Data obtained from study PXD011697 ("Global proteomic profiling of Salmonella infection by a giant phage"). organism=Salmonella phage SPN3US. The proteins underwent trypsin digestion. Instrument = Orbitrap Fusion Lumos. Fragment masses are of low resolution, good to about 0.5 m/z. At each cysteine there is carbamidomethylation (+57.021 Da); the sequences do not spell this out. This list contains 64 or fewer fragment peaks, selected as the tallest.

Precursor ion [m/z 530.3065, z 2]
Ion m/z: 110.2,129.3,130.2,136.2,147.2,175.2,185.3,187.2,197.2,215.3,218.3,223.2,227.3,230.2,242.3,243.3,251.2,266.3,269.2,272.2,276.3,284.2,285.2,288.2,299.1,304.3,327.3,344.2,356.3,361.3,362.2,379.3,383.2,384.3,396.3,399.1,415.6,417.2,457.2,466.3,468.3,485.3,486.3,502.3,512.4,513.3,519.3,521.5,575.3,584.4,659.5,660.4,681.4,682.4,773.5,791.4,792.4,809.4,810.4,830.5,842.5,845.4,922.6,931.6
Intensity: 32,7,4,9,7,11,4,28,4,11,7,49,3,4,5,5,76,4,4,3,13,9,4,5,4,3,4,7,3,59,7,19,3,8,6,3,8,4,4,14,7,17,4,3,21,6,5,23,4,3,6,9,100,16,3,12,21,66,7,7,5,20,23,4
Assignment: HLQPVPVNR
Estimated confidence: confident
Formula: C47H78N16O12 | Theoretical neutral mass: 1058.5985 Da | Precursor mass error: -0.1 ppm | Backbone bonds with an ion: 6 of 8 | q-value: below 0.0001 | Residues whose order the peaks leave open: P6-N8
Fragment matches:
y1 175.2
a2 223.2
y4 2+ 243.3
b2 251.2
y2-NH3 272.2
b3-H2O 361.3
b3 379.3
y4-NH3 468.3
y4 485.3
y4 13C 486.3
parent-H2O 2+ 521.5
b5 575.3
y5 584.4
y6 681.4
y6 13C 682.4
y7-NH3 792.4
y7 809.4
y7 13C 810.4
y8 922.6